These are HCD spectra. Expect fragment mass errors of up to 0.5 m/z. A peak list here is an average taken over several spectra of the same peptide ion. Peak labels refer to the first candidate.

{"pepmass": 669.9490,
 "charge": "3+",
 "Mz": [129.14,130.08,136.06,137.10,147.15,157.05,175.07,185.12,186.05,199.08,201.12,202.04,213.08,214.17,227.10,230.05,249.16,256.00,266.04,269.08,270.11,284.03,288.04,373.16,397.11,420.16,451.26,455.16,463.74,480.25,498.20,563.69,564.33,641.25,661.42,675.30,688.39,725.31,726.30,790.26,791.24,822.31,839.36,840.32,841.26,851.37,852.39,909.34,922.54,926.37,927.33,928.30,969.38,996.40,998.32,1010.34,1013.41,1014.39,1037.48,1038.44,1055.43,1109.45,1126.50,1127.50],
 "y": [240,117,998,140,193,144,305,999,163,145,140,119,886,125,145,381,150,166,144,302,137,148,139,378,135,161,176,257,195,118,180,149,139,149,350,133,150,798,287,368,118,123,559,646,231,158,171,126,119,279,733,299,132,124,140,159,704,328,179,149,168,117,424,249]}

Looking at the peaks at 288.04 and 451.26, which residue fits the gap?
Peak-to-peak difference 163.22; matches tyrosine (Y), residue mass 163.06.

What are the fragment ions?
m/z 175.07: y1+
m/z 288.04: y2+
m/z 451.26: y3+
m/z 725.31: y6+
m/z 840.32: y7+
m/z 927.33: y8+
m/z 998.32: y9+
m/z 1055.43: y10+
m/z 269.08: b2+
m/z 397.11: b3+
m/z 199.08: b3++
m/z 498.20: b4+
m/z 790.26: b6+
m/z 1010.34: b8+
m/z 157.05: y1-H2O+
m/z 822.31: y7-H2O+
m/z 455.16: y8-H2O++
m/z 480.25: b4-H2O+
m/z 136.06: Imm-Y
m/z 726.30: y6+ 13C
m/z 791.24: b6+ 13C
m/z 841.26: y7+ 13C
m/z 928.30: y8+ 13C

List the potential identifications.
MHQTYEYGASDGGC[+57.0215]YLR, confident, 99%

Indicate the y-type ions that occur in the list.
y1, y2, y3, y6, y7, y8, y9 and y10.

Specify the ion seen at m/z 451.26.
For m/z 451.26, the assignment is y3+: the last 3 residues (YLR), charge 1+.